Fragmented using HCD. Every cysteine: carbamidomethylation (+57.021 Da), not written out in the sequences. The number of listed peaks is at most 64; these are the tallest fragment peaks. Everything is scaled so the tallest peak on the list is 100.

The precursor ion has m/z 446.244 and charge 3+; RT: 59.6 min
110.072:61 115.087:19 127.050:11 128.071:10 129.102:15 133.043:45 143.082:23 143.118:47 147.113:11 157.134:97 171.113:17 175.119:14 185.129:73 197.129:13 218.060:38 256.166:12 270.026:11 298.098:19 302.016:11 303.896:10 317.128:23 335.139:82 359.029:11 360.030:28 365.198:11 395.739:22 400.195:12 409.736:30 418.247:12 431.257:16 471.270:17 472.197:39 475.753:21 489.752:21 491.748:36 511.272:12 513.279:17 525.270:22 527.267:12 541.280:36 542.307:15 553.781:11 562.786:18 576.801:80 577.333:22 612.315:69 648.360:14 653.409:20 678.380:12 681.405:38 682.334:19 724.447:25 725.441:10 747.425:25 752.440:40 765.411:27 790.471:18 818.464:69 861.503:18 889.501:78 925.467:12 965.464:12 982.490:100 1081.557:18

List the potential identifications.
IAAVGSRPIHCGV [near certain]

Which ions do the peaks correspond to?
982.490 y(9), 157.134 a(2), 335.139 y(3), 576.801 y(11)++, 185.129 b(2), 612.315 y(12)++, 110.072 imm. H, 143.118 internal AV-CO, 133.043 imm. C(cam), 752.440 b(8), 472.197 y(4), 218.060 internal CG, 541.280 y(10)++, 491.748 y(9)++, 724.447 a(8), 143.082 internal AA, 317.128 y(3)-H2O, 298.098 internal HC, 115.087 internal AA-CO, 682.334 y(6), 1081.557 y(10), 171.113 internal AV, 925.467 y(8), 965.464 y(9)-NH3, 256.166 b(3)

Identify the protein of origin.
Keratin, type II cuticular Hb4 (KRT84, Q9NSB2), residues 65 to 77.